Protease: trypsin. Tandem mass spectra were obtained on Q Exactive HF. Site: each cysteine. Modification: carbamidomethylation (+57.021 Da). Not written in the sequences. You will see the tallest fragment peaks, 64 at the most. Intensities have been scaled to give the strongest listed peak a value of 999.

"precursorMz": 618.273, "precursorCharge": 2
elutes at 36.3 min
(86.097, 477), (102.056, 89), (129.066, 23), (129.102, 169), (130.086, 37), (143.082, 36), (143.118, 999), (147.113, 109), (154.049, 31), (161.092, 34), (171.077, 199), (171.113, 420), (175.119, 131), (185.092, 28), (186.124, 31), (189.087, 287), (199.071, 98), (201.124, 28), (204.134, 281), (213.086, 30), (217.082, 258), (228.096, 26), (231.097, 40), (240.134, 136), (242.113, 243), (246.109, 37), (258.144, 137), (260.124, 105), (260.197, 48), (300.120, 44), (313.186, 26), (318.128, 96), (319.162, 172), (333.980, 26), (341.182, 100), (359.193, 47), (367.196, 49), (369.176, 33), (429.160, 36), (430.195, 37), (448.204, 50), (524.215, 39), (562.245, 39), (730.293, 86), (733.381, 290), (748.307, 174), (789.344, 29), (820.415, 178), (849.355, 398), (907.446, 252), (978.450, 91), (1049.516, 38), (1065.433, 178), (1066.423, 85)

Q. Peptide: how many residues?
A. It contains 12 residues.

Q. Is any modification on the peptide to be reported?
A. No, none to report.

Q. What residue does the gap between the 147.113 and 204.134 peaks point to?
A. A difference of 57.021 is observed; it matches glycine (G), residue mass 57.021.

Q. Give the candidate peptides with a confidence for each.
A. GLSETEGNEDGK
Est. probability: 99%

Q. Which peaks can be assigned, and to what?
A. 86.097 imm. L/I, 102.056 imm. E, 129.102 y1-H2O, 130.086 y1-NH3, 143.118 a2, 147.113 y1, 171.113 b2, 186.124 y2-H2O, 189.087 SE-CO internal, 199.071 SE-H2O internal, 201.124 LS internal, 204.134 y2, 213.086 ET-H2O internal, 217.082 SE internal, 231.097 ET internal, 240.134 b3-H2O, 258.144 b3, 300.120 SET-H2O internal, 318.128 SET internal, 319.162 y3, 369.176 b4-H2O, 430.195 y4-H2O, 448.204 y4, 524.215 y10-H2O 2+, 562.245 y5, 730.293 y7-H2O, 748.307 y7, 849.355 y8, 1065.433 y10

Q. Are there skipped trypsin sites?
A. Count: 0.

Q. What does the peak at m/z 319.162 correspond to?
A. The identity of the m/z 319.162 peak is y3: the last 3 residues (DGK), charge 1+.

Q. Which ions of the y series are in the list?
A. y1, y2, y3, y4, y5, y7, y8 and y10.

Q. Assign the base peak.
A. m/z 143.118 is assigned as a2, that is, the first 2 residues (GL), charge 1+, minus CO.